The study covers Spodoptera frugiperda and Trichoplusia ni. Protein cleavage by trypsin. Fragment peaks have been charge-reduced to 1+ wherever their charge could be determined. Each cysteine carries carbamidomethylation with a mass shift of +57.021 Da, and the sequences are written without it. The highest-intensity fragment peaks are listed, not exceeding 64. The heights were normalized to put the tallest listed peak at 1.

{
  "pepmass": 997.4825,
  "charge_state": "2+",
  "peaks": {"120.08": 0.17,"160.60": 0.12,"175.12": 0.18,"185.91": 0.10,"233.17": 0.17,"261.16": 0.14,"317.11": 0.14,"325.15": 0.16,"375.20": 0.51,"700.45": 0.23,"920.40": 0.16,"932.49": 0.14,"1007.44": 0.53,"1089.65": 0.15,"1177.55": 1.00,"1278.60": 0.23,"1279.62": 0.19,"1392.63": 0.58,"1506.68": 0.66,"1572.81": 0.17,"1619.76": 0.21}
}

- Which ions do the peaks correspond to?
  y1 +R = 175.12 | y7 = 920.40 | y8 +S = 1007.44 | y10 +GL = 1177.55 | y11 +T = 1278.60 | y12 +N = 1392.63 | y13 +N = 1506.68 | y14 +L = 1619.76 | b2 +FL = 261.16 | b3 +N = 375.20 | a2 = 233.17 | immonium F = 120.08

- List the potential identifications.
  {"FLNLNNTGLSTWDEVDR": "99%"}

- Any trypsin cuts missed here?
  There are none.

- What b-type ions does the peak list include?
  b2 and b3.

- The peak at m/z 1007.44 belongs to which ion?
  m/z: 1007.44 | Ion: y8 | Description: the last 8 residues (STWDEVDR), charge 1+

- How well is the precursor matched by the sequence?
  The computed m/z is 997.4843; the error is therefore -1.8 ppm.